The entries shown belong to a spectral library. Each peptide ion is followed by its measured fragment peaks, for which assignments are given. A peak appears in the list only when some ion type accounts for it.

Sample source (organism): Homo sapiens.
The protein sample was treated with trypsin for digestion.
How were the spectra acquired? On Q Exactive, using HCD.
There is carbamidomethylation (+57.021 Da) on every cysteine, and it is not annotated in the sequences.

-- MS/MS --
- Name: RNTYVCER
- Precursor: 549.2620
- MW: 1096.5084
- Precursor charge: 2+
m/z | I | annotation
---: | ---: | ---:
102.055 | 95 | imm(E)
112.087 | 210 | imm(R-NH3)
133.043 | 163 | imm(C(cam))
157.108 | 199 | y1-H2O
175.119 | 980 | y1
535.260 | 92 | b4
540.748 | 999 | precursor-NH3++
606.334 | 174 | a5
634.329 | 252 | b5
794.362 | 176 | b6
827.364 | 158 | y6
895.406 | 211 | a7
923.403 | 222 | b7
924.391 | 186 | y7-NH3
941.414 | 400 | y7
Reliability: firm

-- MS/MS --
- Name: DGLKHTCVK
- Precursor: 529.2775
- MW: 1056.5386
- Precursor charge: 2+
m/z | I | annotation
---: | ---: | ---:
110.071 | 54 | imm(H)
129.102 | 999 | y1-H2O
130.086 | 176 | y1-NH3
133.043 | 22 | imm(C(cam))
147.113 | 284 | y1
173.056 | 39 | b2
228.171 | 27 | y2-H2O
239.113 | 25 | internal HT
242.186 | 41 | internal LK
246.181 | 108 | y2
258.144 | 38 | a3
262.085 | 26 | internal TC
286.139 | 31 | b3
322.663 | 43 | y5++
377.705 | 31 | y6-H2O++
378.196 | 31 | y6-NH3++
386.710 | 166 | y6++
397.684 | 33 | b7-H2O++
399.144 | 27 | internal HTC
406.211 | 124 | y3
406.689 | 107 | b7++
443.252 | 61 | y7++
456.224 | 37 | b8++
462.757 | 59 | y8-H2O++
471.763 | 547 | y8++
498.212 | 76 | internal HTCV
507.259 | 287 | y4
520.270 | 226 | precursor-H2O++
520.765 | 157 | precursor-NH3++
527.239 | 21 | internal KHTC
533.282 | 137 | b5-H2O
551.292 | 23 | b5
626.307 | 179 | y5-H2O
644.317 | 727 | y5
652.341 | 57 | b6
772.412 | 272 | y6
794.360 | 50 | b7-H2O
812.370 | 103 | b7
883.443 | 50 | a8
893.430 | 51 | b8-H2O
911.436 | 148 | b8
Reliability: firm

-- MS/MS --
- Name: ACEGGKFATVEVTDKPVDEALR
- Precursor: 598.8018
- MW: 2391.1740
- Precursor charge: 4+
m/z | I | annotation
---: | ---: | ---:
102.055 | 93 | imm(E)
120.081 | 99 | imm(F)
133.043 | 80 | imm(C(cam))
173.128 | 110 | internal TV-CO
175.119 | 113 | y1
186.123 | 58 | internal GK
201.123 | 156 | internal TV
204.080 | 123 | a2
229.118 | 119 | internal VE
232.075 | 245 | b2
244.129 | 85 | internal DK
288.203 | 125 | y2
345.177 | 53 | internal TDK
400.219 | 107 | y7++
464.266 | 101 | y8++
488.282 | 140 | y4
572.303 | 215 | y10++
603.310 | 104 | y5
621.838 | 147 | y11++
677.352 | 93 | y12-H2O++
686.357 | 208 | y12++
702.377 | 67 | y6
721.042 | 66 | y20+++
721.375 | 100 | y20+++ iso1
735.892 | 72 | y13++
736.396 | 84 | y13++ iso1
786.415 | 88 | y14++
799.429 | 999 | y7
821.936 | 95 | y15++
895.471 | 85 | y16++
904.394 | 76 | b9-H2O
922.407 | 93 | b9
927.524 | 109 | y8
1042.552 | 99 | y9
1143.596 | 133 | y10
Reliability: firm

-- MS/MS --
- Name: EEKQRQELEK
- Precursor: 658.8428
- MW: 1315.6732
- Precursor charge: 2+
m/z | I | annotation
---: | ---: | ---:
101.071 | 15 | imm(Q)
102.055 | 43 | a1
129.102 | 398 | y1-H2O
130.086 | 134 | y1-NH3
147.112 | 283 | y1
231.097 | 61 | a2
241.081 | 56 | b2-H2O
258.145 | 222 | y2-H2O
259.092 | 31 | b2
276.155 | 168 | y2
389.238 | 124 | y3
455.722 | 40 | b7-H2O++
456.748 | 29 | y7-H2O++
464.726 | 36 | b7++
497.235 | 37 | b4-H2O
512.265 | 70 | b8-H2O++
518.282 | 16 | y4
521.267 | 65 | b8++
529.800 | 248 | y8++
576.784 | 84 | b9-H2O++
585.315 | 40 | y9-H2O++
585.788 | 180 | b9++
594.322 | 142 | y9++
646.337 | 17 | y5
649.837 | 999 | precursor-H2O++
671.345 | 37 | b5
781.392 | 16 | b6-H2O
799.404 | 30 | b6
802.443 | 70 | y6
900.450 | 32 | a7
910.436 | 64 | b7-H2O
911.424 | 35 | b7-NH3
912.490 | 82 | y7-H2O
913.476 | 38 | y7-NH3
928.446 | 251 | b7
930.499 | 116 | y7
1013.531 | 68 | a8
1023.515 | 61 | b8-H2O
1041.528 | 264 | b8
1058.591 | 71 | y8
1142.579 | 61 | a9
1152.563 | 108 | b9-H2O
1170.572 | 310 | b9
Reliability: firm

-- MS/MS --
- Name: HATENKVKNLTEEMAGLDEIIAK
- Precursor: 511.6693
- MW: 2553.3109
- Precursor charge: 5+
m/z | I | annotation
---: | ---: | ---:
102.055 | 380 | imm(E)
104.053 | 404 | imm(M)
110.071 | 300 | imm(H)
129.102 | 389 | y1-H2O
130.086 | 151 | y1-NH3
143.118 | 207 | internal GL-CO
147.113 | 329 | y1
171.113 | 84 | internal GL
181.108 | 122 | a2
200.139 | 132 | y2-H2O
209.103 | 480 | b2
215.139 | 62 | internal LT
217.082 | 126 | internal DE-CO
218.150 | 602 | y2
229.118 | 75 | internal LD
231.098 | 96 | internal TE
241.082 | 70 | internal EE-H2O
243.134 | 67 | internal EI
245.077 | 410 | internal DE
259.092 | 70 | internal EE
286.139 | 64 | internal GLD
331.234 | 528 | y3
357.176 | 58 | internal AGLD
358.160 | 282 | internal LDE
360.140 | 66 | internal TEE
439.193 | 86 | b4
444.318 | 440 | y4
471.245 | 110 | internal LDEI
498.923 | 291 | b13+++
502.767 | 78 | b9-H2O++
542.603 | 124 | b14+++
553.236 | 77 | b5
555.350 | 121 | y5-H2O
568.318 | 130 | b10++
573.360 | 332 | y5
585.289 | 65 | b16+++
618.838 | 92 | b11++
670.377 | 69 | y6-H2O
674.356 | 71 | b12-H2O++
681.331 | 80 | b6
683.359 | 165 | b12++
688.386 | 999 | y6
738.875 | 141 | b13-H2O++
747.879 | 609 | b13++
762.387 | 75 | b7-H2O
780.394 | 65 | b7
801.468 | 75 | y7
804.396 | 91 | b14-H2O++
804.895 | 106 | b14-H2O++ iso1
813.400 | 198 | b14++
848.917 | 58 | b15++
858.492 | 158 | y8
877.430 | 225 | b16++
Reliability: firm